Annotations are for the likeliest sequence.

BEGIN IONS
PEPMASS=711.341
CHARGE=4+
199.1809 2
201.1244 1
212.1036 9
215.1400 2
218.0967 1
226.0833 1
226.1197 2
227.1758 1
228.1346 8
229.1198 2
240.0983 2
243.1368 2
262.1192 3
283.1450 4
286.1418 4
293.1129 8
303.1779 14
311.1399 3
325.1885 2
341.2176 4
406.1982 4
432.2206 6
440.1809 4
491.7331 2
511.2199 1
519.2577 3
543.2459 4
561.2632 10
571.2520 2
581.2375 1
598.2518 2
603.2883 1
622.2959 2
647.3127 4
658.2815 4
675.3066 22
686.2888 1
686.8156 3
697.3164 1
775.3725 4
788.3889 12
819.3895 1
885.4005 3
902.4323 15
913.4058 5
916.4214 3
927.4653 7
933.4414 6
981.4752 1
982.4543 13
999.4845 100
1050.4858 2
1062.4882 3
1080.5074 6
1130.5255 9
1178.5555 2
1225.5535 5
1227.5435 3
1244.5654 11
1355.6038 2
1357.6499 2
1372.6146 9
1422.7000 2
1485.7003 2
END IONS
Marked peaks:
ion	m/z
y2 +QR	303.1779
y3 +E	432.2206
y4 +E	561.2632
y5 +N	675.3066
y6 +L	788.3889
y7 +N	902.4323
y8 +P	999.4845
y9 +M	1130.5255
y10 +N	1244.5654
y11 +L	1357.6499
b2 +FN	262.1192
b4 +KD(+14.02)	519.2577
b5 +Q	647.3127
b6 +Q	775.3725
b8 +SA	933.4414
b9 +F	1080.5074
b10^2+ +Y	622.2959
b11 +E	1372.6146
b11^2+	686.8156
b12 +I	1485.7003
y4-18	543.2459
y5-17	658.2815
y7-17	885.4005
y8-18	981.4752
y8-17	982.4543
y8-17^2+	491.7331
y10-17	1227.5435
b8-17	916.4214
b10-18	1225.5535
internal-IL-28	199.1809
internal-PN	212.1036
internal-IL	227.1758
internal-LN	228.1346
internal-FY-28	283.1450
internal-YE	293.1129
internal-FY	311.1399
internal-PNL	325.1885
internal-ILN	341.2176
internal-YEI	406.1982
internal-FYE	440.1809
internal-AFYE	511.2199
internal-PNLNEE	697.3164
Leading candidate: FNKD(+14.02)QQSAFYEILNMPNLNEEQR
Match probability: 65%
Other contenders: FNK(+14.02)DQQSAFYEILNMPNLNEEQR (prob. 25%)
The peaks do not settle the modification site.

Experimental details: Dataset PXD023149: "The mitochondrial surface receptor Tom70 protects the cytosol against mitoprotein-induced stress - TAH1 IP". Organism: Saccharomyces cerevisiae. Sample details: material: cell lysate; extract: GFP-Trap immunoprecipitate. Digestion of the proteins employed trypsin. The data come from Q Exactive HF. Note that fragments of known charge are reported as if singly charged.